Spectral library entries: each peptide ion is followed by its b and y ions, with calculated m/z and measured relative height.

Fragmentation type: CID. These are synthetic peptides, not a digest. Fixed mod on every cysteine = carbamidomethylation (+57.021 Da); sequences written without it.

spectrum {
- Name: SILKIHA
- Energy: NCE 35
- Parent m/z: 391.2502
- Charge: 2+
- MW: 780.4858
201.123(280) = b(2);
227.114(60) = y(2);
291.192(160) = y(5)^2;
314.207(40) = b(3);
340.198(70) = y(3);
346.726(350) = b(6)^2;
347.734(70) = y(6)^2;
468.293(140) = y(4);
555.386(30) = b(5);
581.377(1000) = y(5);
692.445(20) = b(6)
}

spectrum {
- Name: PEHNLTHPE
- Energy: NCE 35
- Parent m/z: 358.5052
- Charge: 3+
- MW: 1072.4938
148.060(30) = y(1);
182.584(40) = b(3)^2;
227.103(60) = b(2);
239.606(180) = b(4)^2;
245.113(1000) = y(2);
296.148(180) = b(5)^2;
298.656(30) = y(5)^2;
346.672(230) = b(6)^2;
364.162(100) = b(3);
382.172(40) = y(3);
415.201(640) = b(7)^2;
424.206(40) = y(7)^2;
463.728(30) = b(8)^2;
478.204(120) = b(4);
483.220(370) = y(4);
488.728(70) = y(8)^2;
591.289(20) = b(5);
596.304(60) = y(5);
692.336(80) = b(6);
710.347(10) = y(6)
}

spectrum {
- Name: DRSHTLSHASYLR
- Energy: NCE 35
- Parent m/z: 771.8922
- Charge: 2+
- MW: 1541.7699
272.135(10) = b(2);
503.247(10) = b(9)^2;
538.298(30) = y(4);
592.812(10) = y(10)^2;
609.336(20) = y(5);
628.294(60) = b(11)^2;
636.328(20) = y(11)^2;
684.836(40) = b(12)^2;
710.358(20) = b(6);
714.379(1000) = y(12)^2;
746.394(40) = y(6);
833.426(30) = y(7);
934.449(20) = b(8);
946.510(30) = y(8);
1047.558(30) = y(9);
1184.617(20) = y(10);
1271.649(50) = y(11);
1368.666(30) = b(12)
}

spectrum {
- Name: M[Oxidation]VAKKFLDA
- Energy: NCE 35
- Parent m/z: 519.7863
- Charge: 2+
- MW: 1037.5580
205.082(129) = y(2);
247.111(161) = b(2);
318.166(226) = y(3);
396.734(129) = y(7)^2;
417.749(194) = b(7)^2;
446.243(65) = b(4);
465.234(65) = y(4);
475.262(1000) = b(8)^2;
574.338(97) = b(5);
593.329(194) = y(5);
721.424(323) = y(6);
792.461(581) = y(7);
834.491(194) = b(7);
891.530(32) = y(8)
}

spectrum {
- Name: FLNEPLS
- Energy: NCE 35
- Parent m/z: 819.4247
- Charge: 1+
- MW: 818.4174
261.160(30) = b(2);
316.187(410) = y(3);
375.203(140) = b(3);
445.229(70) = y(4);
504.245(1000) = b(4);
559.272(140) = y(5);
601.298(80) = b(5);
672.356(20) = y(6);
714.382(750) = b(6)
}

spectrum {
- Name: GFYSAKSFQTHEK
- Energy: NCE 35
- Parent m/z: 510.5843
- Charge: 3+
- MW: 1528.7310
205.097(60) = b(2);
368.160(20) = b(3);
502.762(20) = y(8)^2;
538.280(60) = y(9)^2;
581.796(210) = y(10)^2;
642.321(20) = y(5);
654.325(110) = b(6);
663.328(1000) = y(11)^2;
692.320(20) = b(12)^2
}

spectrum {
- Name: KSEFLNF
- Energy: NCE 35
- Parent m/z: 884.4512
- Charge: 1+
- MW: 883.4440
280.129(40) = y(2);
345.177(110) = b(3);
393.213(50) = y(3);
492.245(160) = b(4);
540.282(70) = y(4);
605.329(1000) = b(5);
669.324(50) = y(5);
719.372(580) = b(6);
756.356(80) = y(6)
}

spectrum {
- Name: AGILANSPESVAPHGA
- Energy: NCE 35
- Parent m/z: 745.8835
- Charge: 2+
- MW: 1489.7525
242.150(50) = b(3);
284.135(340) = y(3);
355.234(80) = b(4);
381.188(270) = y(4);
426.271(160) = b(5);
432.714(10) = y(9)^2;
452.225(890) = y(5);
540.314(90) = b(6);
551.294(70) = y(6);
568.770(20) = y(12)^2;
625.312(240) = y(13)^2;
627.346(150) = b(7);
638.326(140) = y(7);
672.849(70) = b(14)^2;
681.854(50) = y(14)^2;
701.360(110) = b(15)^2;
710.365(20) = y(15)^2;
724.399(20) = b(8);
767.368(30) = y(8);
853.441(80) = b(9);
864.421(1000) = y(9);
940.473(40) = b(10);
951.453(520) = y(10);
1039.542(730) = b(11);
1065.496(690) = y(11);
1110.579(320) = b(12);
1136.533(370) = y(12);
1249.617(50) = y(13)
}

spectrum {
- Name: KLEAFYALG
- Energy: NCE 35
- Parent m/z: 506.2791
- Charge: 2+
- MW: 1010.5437
189.123(70) = y(2);
260.160(20) = y(3);
371.229(20) = b(3);
412.221(210) = b(7)^2;
423.224(140) = y(4);
442.266(40) = b(4);
468.763(1000) = b(8)^2;
570.292(20) = y(5);
589.334(170) = b(5);
641.329(20) = y(6);
752.398(60) = b(6);
823.435(470) = b(7)
}

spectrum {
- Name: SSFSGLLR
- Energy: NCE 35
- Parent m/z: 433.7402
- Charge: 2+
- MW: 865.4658
175.119(370) = y(1);
288.203(120) = y(2);
322.140(100) = b(3);
346.708(750) = y(6)^2;
390.224(60) = y(7)^2;
401.287(110) = y(3);
409.172(270) = b(4);
458.309(540) = y(4);
466.193(20) = b(5);
545.341(830) = y(5);
579.277(50) = b(6);
692.409(1000) = y(6);
779.441(20) = y(7)
}